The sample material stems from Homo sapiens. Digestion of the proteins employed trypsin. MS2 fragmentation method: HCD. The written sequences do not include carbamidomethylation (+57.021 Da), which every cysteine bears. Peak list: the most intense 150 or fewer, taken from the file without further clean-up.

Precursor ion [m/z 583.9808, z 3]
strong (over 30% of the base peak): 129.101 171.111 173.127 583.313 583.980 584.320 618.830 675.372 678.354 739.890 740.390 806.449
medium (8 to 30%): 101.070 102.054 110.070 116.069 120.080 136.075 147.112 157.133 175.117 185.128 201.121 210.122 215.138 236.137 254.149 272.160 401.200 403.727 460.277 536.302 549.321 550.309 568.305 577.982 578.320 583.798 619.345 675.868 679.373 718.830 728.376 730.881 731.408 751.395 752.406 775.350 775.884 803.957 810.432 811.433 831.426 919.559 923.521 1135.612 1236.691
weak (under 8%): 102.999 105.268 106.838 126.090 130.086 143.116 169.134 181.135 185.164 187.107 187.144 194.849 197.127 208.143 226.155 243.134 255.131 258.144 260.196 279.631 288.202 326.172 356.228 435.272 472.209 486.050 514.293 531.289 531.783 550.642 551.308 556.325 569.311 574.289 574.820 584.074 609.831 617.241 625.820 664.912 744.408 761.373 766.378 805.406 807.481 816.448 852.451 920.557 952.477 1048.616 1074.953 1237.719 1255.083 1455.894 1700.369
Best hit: (ac)-TKELTSELKENFIR
Conf.: secure
Molecular formula: C77H128N20O26 | Theoretical neutral mass: 1748.9309 Da | Precursor error: -5.9 ppm | Matched intensity: 46% | Backbone bonds with an ion: 12 of 13 | Measured neutral mass: 1748.921 Da | Residues whose order the peaks leave open: S6-E7
Peak labels:
| m/z | ion |
|---|---|
| 102.054 | imm(E) |
| 116.069 | a1 |
| 120.080 | imm(F) |
| 175.117 | y1 |
| 187.144 | int LT-CO |
| 197.127 | int LT-H2O |
| 215.138 | int LT |
| 243.134 | int EL |
| 254.149 | b2-H2O |
| 255.131 | b2-NH3 |
| 258.144 | int KE |
| 272.160 | b2 |
| 288.202 | y2 |
| 401.200 | b3 |
| 403.727 | y6²⁺ |
| 435.272 | y3 |
| 460.277 | y7²⁺ |
| 514.293 | b4 |
| 549.321 | y4 |
| 568.305 | y9²⁺ |
| 577.982 | precursor-H2O³⁺ |
| 578.320 | precursor-H2O³⁺ M+1 |
| 583.980 | precursor³⁺ |
| 609.831 | y10-H2O²⁺ |
| 618.830 | y10²⁺ |
| 675.372 | y11²⁺ |
| 675.868 | y11²⁺ M+1 |
| 678.354 | y5 |
| 730.881 | y12-H2O²⁺ |
| 739.890 | y12²⁺ |
| 740.390 | y12²⁺ M+1 |
| 803.957 | y13²⁺ |
| 806.449 | y6 |
| 831.426 | b7 |
| 1135.612 | y9 |